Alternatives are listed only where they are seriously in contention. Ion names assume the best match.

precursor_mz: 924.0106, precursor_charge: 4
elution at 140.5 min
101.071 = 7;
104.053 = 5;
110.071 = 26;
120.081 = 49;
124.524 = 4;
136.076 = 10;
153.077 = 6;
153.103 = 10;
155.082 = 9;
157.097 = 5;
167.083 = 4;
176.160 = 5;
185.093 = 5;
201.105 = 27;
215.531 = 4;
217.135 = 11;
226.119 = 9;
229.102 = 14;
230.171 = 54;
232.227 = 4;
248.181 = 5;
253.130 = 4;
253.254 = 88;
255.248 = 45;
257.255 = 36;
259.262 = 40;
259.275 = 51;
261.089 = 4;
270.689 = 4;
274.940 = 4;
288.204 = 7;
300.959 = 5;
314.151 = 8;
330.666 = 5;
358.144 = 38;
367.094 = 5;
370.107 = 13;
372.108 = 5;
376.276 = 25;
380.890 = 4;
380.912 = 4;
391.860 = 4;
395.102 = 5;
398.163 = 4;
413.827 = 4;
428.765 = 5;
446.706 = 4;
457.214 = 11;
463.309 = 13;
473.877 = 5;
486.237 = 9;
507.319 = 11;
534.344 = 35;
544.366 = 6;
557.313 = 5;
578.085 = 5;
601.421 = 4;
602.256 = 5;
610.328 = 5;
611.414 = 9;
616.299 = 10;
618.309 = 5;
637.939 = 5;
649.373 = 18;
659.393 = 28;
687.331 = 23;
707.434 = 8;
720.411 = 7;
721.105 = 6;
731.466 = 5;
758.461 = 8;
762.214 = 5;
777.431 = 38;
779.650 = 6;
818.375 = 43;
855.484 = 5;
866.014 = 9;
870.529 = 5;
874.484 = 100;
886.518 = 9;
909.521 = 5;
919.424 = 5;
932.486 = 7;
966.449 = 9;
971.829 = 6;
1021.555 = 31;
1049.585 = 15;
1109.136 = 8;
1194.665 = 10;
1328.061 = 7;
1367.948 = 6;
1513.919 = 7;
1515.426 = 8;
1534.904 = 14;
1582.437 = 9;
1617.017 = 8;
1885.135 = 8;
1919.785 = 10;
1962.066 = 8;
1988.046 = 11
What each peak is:
m/z 376.276: y1
m/z 463.309: y2
m/z 534.344: y3
m/z 649.373: y4
m/z 720.411: y5
m/z 777.431: y6
m/z 874.484: y7
m/z 1021.555: y8
m/z 544.366: b3
m/z 659.393: b4
m/z 758.461: b5
m/z 886.518: b6
m/z 1049.585: b7
m/z 1534.904: b10
m/z 866.014: b12^2
m/z 226.119: int. PGA
m/z 358.144: int. PME
m/z 457.214: int. PMEV
m/z 486.237: int. PGSPF
m/z 101.071: Q immonium
m/z 104.053: M immonium
m/z 120.081: F immonium
m/z 136.076: Y immonium
m/z 230.171: tag ion
Putative peptide: SK[TMT6plex]VDVQYAGK[TMT6plex]PVPGSPFPMEVFPGADASK[TMT6plex] [0.99]
Formula: C161[13C]12H269N36[15N]3O47S | Precursor error: +6.5 ppm | Share of listed intensity explained: 41% | Species: Mytilus galloprovincialis | Order not fixed by the main ion series: S1-V3, A8-K10, P11-V12, P13-V21

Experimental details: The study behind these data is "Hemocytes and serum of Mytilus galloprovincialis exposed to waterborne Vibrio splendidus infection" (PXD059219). This sample is of Mytilus galloprovincialis origin. Sample conditions: run type: fraction series; material: hemocytes; tmt mix: 5 control and 5 Vibrio splendidus infected pools; fraction: high pH fraction 6. The protease here was trypsin. Acquired on LTQ Orbitrap Elite.